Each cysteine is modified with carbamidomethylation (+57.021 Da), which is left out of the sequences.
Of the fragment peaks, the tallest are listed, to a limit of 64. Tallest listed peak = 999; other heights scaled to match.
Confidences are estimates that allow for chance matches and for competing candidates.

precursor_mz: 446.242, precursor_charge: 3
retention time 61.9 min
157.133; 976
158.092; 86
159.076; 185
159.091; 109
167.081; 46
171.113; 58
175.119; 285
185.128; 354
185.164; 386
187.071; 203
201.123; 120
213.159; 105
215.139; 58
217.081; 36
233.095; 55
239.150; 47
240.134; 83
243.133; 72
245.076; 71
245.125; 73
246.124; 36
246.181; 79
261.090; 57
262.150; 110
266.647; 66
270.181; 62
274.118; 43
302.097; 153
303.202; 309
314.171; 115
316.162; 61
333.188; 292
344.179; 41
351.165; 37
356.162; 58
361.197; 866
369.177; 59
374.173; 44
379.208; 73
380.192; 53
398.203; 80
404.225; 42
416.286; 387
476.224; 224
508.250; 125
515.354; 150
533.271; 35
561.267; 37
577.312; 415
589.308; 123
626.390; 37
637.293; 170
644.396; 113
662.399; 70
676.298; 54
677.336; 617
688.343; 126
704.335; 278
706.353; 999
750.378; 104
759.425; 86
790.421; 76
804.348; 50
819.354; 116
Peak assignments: y2 +VK (246.181), y3 +G (303.202), y4 +L (416.286), y5 +V (515.354), y6 +E (644.396), y7 +D (759.425), y6-H2O (626.390), b2-H2O (239.150), b2-NH3 (240.134), b4-NH3 (398.203), b5-NH3 (561.267), b6-NH3 (676.298), b7-H2O (804.348)
Call: QKGTYDEVLGVK
Estimated probability: 90%
PTMs: none; Elemental formula: C59H97N15O20; Calculated mass: 1335.7034 Da; Explained intensity: 14%; Bonds covered: 6 of 11; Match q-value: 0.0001; Neutral mass: 1335.704 Da; Residues whose order the peaks leave open: Q1-Y5, V11-K12
Probable second peptide in the scan: AIEMLASR/2 at m/z 445.74, with y1 (175.119), b2 (185.128), y2 (262.150), b3 (314.171), y3 (333.188), y5 (577.312), y6 (706.353)

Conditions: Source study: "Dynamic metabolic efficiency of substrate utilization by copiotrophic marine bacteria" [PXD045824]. The study's record names Alteromonas macleodii and Ruegeria pomeroyi DSS-3. Sample conditions: strain: DSS-3; material: cells; medium: acetate. Proteins were subjected to digestion with trypsin. Measured on Orbitrap Fusion.